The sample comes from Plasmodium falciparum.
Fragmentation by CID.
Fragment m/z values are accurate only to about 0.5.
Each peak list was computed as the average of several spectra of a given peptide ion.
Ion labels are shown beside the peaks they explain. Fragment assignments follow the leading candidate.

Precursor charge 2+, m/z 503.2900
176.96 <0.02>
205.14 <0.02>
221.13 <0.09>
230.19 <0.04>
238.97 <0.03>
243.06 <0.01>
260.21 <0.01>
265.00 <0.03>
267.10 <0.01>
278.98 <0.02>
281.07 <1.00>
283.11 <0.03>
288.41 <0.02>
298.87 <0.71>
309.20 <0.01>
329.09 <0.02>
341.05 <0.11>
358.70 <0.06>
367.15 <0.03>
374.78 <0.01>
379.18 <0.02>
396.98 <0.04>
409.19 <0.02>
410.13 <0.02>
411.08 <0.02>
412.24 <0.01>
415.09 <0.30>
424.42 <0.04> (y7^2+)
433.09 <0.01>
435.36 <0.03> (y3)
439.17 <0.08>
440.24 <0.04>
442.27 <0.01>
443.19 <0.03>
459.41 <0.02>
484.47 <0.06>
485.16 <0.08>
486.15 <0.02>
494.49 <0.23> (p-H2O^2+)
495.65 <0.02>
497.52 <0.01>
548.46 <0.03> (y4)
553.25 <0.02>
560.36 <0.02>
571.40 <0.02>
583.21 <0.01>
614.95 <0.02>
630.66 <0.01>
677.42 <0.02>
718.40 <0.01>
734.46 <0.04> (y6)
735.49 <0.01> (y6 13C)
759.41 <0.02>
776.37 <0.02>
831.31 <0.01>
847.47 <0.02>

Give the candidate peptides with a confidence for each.
GTLGEIFLR (99%)

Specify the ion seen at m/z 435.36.
m/z 435.36 is y3: the last 3 residues (FLR), charge 1+.

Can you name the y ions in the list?
y3, y4, y6 and y7.